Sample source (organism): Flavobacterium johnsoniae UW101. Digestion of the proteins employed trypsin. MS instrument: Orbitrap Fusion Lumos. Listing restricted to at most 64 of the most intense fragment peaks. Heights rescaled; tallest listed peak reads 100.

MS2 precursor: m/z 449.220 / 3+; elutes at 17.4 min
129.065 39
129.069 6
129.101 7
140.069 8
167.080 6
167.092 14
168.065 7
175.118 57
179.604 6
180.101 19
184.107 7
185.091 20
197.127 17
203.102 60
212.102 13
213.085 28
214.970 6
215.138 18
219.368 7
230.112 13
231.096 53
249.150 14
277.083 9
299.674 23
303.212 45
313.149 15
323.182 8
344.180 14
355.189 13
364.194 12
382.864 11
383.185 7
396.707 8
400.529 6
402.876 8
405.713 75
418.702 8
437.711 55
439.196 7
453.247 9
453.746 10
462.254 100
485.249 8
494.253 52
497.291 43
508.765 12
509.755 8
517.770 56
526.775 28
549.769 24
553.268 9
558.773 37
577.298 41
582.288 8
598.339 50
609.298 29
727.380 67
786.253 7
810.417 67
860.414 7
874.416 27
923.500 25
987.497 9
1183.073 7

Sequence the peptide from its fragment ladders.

Precursor (3+) at m/z 449.220: neutral mass 1344.638 Da.

The y-ion series, read from the C-terminus, with a start of 19.018 (water plus a proton):
y1 175.118: +156.100 = R
y2 303.212: +128.094 = K
y3 497.291: +194.079 = H(+57.02)
y4 598.339: +101.048 = T
y5 727.380: +129.041 = E
y6 874.416: +147.036 = M(+15.99)
y7 987.497: +113.081 = L/I
Mass difference, last y ion to MH+: 358.15 = a gap of unknown composition

Reading the b ions from the N-terminus, with a proton (1.007) as the start:
b ion 129.065: +128.058 = a gap that could be Q, or A + G
b ion 230.112: +101.047 = T

The complement of y 987.497 lies 129.04 from b 230.112: E

So far the sequence reads <gap 128.058>TELM[Oxidation]ETH[Carbamidomethyl]KR, with masses in place of the unread parts. L stands for leucine or isoleucine, which have the same mass.

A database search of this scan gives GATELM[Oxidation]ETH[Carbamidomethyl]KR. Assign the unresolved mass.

Gap 128.058 -> GA (128.059)
The peptide's calculated mass is 1344.646 Da.

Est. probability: 0.85
Fragment annotation: b2 at 129.07, y1 at 175.12, int. TE-CO at 203.10, b3-H2O at 212.10, int. TE-H2O at 213.09, b3 at 230.11, int. TE at 231.10, y3^2 at 249.15, int. M[Oxidation]E at 277.08, y4^2 at 299.67, y2 at 303.21, int. H[Carbamidomethyl]K at 323.18, int. TEL at 344.18, y5-H2O^2 at 355.19, y5^2 at 364.19, y6-CH4SO^2 at 405.71, y6^2 at 437.71, y7-CH4SO^2 at 462.25, y7-H2O^2 at 485.25, y7^2 at 494.25, y3 at 497.29, y8-CH4SO^2 at 526.78, y8-H2O^2 at 549.77, int. ETH[Carbamidomethyl]K at 553.27, y8^2 at 558.77, y9-CH4SO^2 at 577.30, y4 at 598.34, y9^2 at 609.30, y5 at 727.38, y6-CH4SO at 810.42, y6 at 874.42, y7-CH4SO at 923.50, y7 at 987.50